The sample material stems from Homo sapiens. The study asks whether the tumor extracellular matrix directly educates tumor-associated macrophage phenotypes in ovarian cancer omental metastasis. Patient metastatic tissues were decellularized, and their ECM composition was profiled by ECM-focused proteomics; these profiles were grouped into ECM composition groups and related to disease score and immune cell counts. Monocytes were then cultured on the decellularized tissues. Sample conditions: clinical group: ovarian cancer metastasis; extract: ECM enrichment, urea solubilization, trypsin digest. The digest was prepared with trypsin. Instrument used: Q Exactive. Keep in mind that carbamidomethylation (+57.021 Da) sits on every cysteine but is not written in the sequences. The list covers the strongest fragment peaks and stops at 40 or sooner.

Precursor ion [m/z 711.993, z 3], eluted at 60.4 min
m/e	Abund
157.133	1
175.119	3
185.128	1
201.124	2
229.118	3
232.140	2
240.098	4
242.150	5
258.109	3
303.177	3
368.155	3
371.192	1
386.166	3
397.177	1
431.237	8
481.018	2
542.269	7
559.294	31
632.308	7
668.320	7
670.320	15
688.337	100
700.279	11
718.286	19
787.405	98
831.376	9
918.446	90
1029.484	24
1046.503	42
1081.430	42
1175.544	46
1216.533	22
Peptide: LDGESSELQEQMVEQQQR
Match probability: 0.99
Modifications: none
Calculated monoisotopic mass: 2132.9644 Da
Explained intensity: 90%
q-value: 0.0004
Stretches of unproven order: L1-D2, G3-E7
Peak identities: 175.119: y1, 201.124: a2, 229.118: b2, 240.098: int(QE-H2O), 242.150: int(LQ), 258.109: int(QE), 303.177: y2, 368.155: int(QEQ-H2O), 371.192: int(ELQ), 386.166: int(QEQ), 431.237: y3, 542.269: y4-NH3, 559.294: y4, 670.320: y5-H2O, 688.337: y5, 700.279: b7-H2O, 718.286: b7, 787.405: y6, 831.376: b8, 918.446: y7, 1029.484: y8-NH3, 1046.503: y8, 1175.544: y9, 1216.533: b11